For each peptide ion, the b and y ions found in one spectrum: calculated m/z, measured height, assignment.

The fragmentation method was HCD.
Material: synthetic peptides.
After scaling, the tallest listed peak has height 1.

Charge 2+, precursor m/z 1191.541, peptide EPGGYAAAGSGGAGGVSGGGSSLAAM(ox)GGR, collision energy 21
<pre>
289.162		0.500 <y3>
436.197		0.333 <y4>
507.234		0.500 <y5>
578.271		0.500 <y6>
646.283		0.167 <b7>
717.320		0.333 <b8>
939.940		0.167 <y24 2+>
1036.484		0.500 <y12>
1078.493		0.500 <y27 2+>
1123.516		1.000 <y13>
1279.606		0.167 <y15>
1336.627		0.500 <y16>
1521.707		0.333 <y19>
1665.761		0.500 <y21>
1736.798		0.333 <y22>
1807.835		0.167 <y23>
</pre>

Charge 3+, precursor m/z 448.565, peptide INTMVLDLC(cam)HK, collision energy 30
<pre>
147.113		0.080 <y1>
228.134		0.200 <b2>
279.147		0.100 <y4 2+>
284.172		0.280 <y2>
329.182		0.120 <b3>
336.660		0.040 <y5 2+>
393.202		0.120 <y6 2+>
442.737		0.150 <y7 2+>
444.202		0.280 <y3>
460.222		0.040 <b4>
508.257		0.100 <y8 2+>
557.286		0.370 <y4>
558.781		0.100 <y9 2+>
559.291		0.080 <b5>
615.802		0.080 <y10 2+>
672.313		0.720 <y5>
785.397		1.000 <y6>
787.402		0.040 <b7>
884.466		0.680 <y7>
1015.506		0.220 <y8>
</pre>

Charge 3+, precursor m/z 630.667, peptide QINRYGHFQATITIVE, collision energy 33
<pre>
148.060		1.000 <y1>
242.150		0.071 <b2>
247.129		0.310 <y2>
435.222		0.071 <b7 2+>
508.757		0.095 <b8 2+>
572.786		0.214 <b9 2+>
608.305		0.333 <b10 2+>
658.828		0.476 <b11 2+>
715.370		0.143 <b12 2+>
732.379		0.048 <b6>
765.894		0.262 <b13 2+>
822.436		0.095 <b14 2+>
869.438		0.095 <b7>
1016.506		0.095 <b8>
1144.565		0.048 <b9>
</pre>